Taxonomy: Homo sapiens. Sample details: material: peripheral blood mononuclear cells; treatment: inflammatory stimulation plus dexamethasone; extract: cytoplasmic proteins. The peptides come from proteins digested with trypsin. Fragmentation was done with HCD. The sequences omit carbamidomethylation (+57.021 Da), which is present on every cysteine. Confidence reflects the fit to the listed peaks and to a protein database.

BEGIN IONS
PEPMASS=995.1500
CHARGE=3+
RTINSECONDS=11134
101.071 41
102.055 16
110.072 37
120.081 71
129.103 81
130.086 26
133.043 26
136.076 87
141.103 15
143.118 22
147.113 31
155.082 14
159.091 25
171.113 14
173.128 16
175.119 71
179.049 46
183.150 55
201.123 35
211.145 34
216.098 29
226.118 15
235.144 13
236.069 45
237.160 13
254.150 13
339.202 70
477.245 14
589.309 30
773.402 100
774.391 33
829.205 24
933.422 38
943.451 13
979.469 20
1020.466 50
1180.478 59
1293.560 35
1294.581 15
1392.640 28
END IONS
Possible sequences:
- TTSQLYDAVPIQSSVVLCSCPSPSMVR picked at isotope +1, 0.85
Modified residues: only the fixed ones; Formula: C126H208N34O43S3; Theoretical neutral mass: 2981.4297 Da; Intensity explained: 46%; Backbone bonds with an ion: 9 of 26; Precursor neutral mass: 2982.428 Da (M+1 peak); Stretches of unproven order: T1-V9, P10-V15, P21-S22, P23-V26
Assigned peaks: y1 +R at 175.119; y5 at 589.309; y7 +PS at 773.402; y8 +C at 933.422; y9 +S at 1020.466; y10 +C at 1180.478; y11 +L at 1293.560; y12 +V at 1392.640; b9 at 979.469; int PIQ at 339.202; immonium Q at 101.071; immonium C(cam) at 133.043; immonium Y at 136.076